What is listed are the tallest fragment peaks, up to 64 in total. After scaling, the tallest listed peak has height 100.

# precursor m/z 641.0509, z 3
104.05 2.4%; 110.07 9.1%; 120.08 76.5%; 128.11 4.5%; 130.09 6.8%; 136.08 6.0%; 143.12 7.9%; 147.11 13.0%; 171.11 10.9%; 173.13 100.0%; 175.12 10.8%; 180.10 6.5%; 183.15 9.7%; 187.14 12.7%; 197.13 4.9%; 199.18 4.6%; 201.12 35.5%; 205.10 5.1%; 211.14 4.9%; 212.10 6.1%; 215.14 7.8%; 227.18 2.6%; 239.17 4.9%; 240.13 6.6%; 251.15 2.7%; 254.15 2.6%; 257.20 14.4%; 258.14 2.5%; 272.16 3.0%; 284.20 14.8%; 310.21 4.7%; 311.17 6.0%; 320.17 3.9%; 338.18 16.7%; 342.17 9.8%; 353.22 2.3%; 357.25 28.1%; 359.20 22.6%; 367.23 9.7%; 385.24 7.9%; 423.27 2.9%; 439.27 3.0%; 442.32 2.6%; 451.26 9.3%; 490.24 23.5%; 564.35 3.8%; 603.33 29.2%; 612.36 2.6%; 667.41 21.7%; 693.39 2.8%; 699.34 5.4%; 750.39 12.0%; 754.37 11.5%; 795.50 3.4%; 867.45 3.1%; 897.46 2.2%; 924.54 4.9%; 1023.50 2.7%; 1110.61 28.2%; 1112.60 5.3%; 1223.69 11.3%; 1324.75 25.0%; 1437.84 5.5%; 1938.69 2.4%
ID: SLIGLITLGEEKPNVPIK
Assignment confidence: very strong
Modified residues: none; Elemental formula: C88H153N21O26; Calculated mass: 1920.1296 Da; Explained intensity: 45%; Bond coverage: 10 of 17; Source protein: Maltose/maltodextrin transport system permease protein (HMPREF9195_02127, A0AA87NQ75); Measured neutral mass: 1920.131 Da; Stretches of unproven order: S1-L2, I3-L5, G9-E10, P13-V15, P16-I17
Peak annotations: 130.09 y1-NH3, 147.11 y1, 173.13 a2, 201.12 b2, 254.15 int TLG-H2O, 272.16 int TLG, 284.20 int LIG, 310.21 int VPI, 311.17 int PNV, 353.22 b4-H2O, 357.25 y3, 385.24 int GLIT, 439.27 int KPNV, 612.36 y11++, 667.41 y6, 795.50 y7, 924.54 y8, 1110.61 y10, 1223.69 y11, 1324.75 y12, 1437.84 y13
Further peaks fit a co-eluting peptide: LSHLIEAGSDFFLMPSR (3+), giving 175.12 y1, 338.18 b3, 359.20 y3, 451.26 b4, 490.24 y4, 564.35 b5, 603.33 y5, 693.39 b6, 750.39 y6, 897.46 y7, 1023.50 b10

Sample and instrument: Sample conditions: material: cell pellet. Proteins were subjected to digestion with trypsin. These spectra were measured on Q Exactive.